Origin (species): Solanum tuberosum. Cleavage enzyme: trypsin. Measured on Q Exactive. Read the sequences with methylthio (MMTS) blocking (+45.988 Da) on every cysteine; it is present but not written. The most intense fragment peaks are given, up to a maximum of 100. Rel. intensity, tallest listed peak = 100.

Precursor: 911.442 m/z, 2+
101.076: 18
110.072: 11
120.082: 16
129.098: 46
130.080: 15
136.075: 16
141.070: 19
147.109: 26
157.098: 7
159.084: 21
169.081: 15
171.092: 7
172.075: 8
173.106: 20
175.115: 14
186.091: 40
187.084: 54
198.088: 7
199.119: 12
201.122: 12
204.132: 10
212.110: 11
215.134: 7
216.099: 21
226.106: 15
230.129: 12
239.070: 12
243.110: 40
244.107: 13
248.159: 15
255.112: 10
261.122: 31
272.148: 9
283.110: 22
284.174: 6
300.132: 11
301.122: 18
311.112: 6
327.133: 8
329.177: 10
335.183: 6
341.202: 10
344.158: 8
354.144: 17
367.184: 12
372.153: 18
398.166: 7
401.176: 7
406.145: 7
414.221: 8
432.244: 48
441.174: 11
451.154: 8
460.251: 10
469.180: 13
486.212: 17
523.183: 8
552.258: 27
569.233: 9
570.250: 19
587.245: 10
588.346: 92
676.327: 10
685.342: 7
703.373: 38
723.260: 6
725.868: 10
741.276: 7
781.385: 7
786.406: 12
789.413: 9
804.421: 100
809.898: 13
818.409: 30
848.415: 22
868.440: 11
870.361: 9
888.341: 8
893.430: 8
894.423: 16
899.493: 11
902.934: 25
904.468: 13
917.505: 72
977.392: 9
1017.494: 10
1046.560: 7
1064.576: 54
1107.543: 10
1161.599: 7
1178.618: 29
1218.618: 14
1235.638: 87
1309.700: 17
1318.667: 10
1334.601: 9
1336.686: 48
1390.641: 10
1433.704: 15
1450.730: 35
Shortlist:
#1 ADGQNTGNFITDRPSTK [very likely, 90%]
#2 ADGQNTGNFLTDRPSTK [long shot, 10%]
The sequence fits with Ile and with Leu.
Modified residues: none | Intensity explained: 52% | Backbone bonds with an ion: 12 of 16 | Order not fixed by the main ion series: A1-D2, G3-Q4, P14-S15, T16-K17
Explained peaks, assuming the first: y2 +TK at 248.159, y4 +PS at 432.244, y5 +R at 588.346, y6 +D at 703.373, y7 +T at 804.421, y8 +I at 917.505, y9 +F at 1064.576, y10 +N at 1178.618, y11 +G at 1235.638, y12 +T at 1336.686, y13 +N at 1450.730, y13(2+) at 725.868, y15(2+) +GQ at 818.409, b4 at 372.153, b6 +NT at 587.245, b13 at 1390.641, y7-18 at 786.406, y8-18 at 899.493, y9-18 at 1046.560, y10-17 at 1161.599, y11-17 at 1218.618, y12-18 at 1318.667, y13-17 at 1433.704, y14-17(2+) at 781.385, y15-17(2+) at 809.898, b4-18 at 354.144, b6-18 at 569.233, b8-17 at 741.276, b9-17 at 888.341, a3 at 216.099, a4 at 344.158, prec-17(2+) at 902.934, QN internal at 243.110, GQN internal at 300.132, GQNT internal at 401.176, immonium F at 120.082